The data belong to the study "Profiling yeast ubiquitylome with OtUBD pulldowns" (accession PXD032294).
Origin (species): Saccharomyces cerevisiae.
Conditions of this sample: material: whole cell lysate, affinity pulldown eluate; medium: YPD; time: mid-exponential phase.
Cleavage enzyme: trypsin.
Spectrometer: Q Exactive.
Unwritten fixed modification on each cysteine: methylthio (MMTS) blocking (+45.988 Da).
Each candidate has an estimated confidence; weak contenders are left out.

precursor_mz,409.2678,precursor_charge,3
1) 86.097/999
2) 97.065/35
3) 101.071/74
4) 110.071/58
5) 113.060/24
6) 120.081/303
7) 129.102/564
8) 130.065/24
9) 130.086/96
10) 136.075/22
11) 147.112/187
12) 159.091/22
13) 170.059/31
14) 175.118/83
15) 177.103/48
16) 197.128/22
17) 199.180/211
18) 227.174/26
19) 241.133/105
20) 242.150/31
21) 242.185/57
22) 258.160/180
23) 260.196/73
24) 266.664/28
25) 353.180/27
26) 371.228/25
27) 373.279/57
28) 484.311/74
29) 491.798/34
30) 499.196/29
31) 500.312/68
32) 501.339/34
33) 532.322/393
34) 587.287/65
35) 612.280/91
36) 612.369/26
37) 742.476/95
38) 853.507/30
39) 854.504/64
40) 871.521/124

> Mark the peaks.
[(86.097, "immonium L/I"), (129.102, "y1-H2O"), (199.180, "a2"), (147.112, "y1"), (871.521, "y7"), (130.086, "y1-NH3"), (742.476, "y6"), (484.311, "b4"), (101.071, "immonium Q"), (260.196, "y2"), (500.312, "y8 2+"), (242.185, "y2-H2O"), (373.279, "y3"), (491.798, "y8-NH3 2+"), (501.339, "y4"), (242.150, "int(LQ)"), (853.507, "b7"), (227.174, "b2"), (612.369, "y5-NH3"), (371.228, "int(LKE)")]

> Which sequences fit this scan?
- LLKELQQLIK	99%

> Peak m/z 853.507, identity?
m/z 853.507, ion b7, the first 7 residues (LLKELQQ), charge 1+.

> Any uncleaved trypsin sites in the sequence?
1 missed, following K3.

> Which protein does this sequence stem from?
Ubiquitin-conjugating enzyme E2 7 (UBC7, Q02159), residues 9 to 18.

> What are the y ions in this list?
y1, y2, y3, y4, y6, y7 and y8.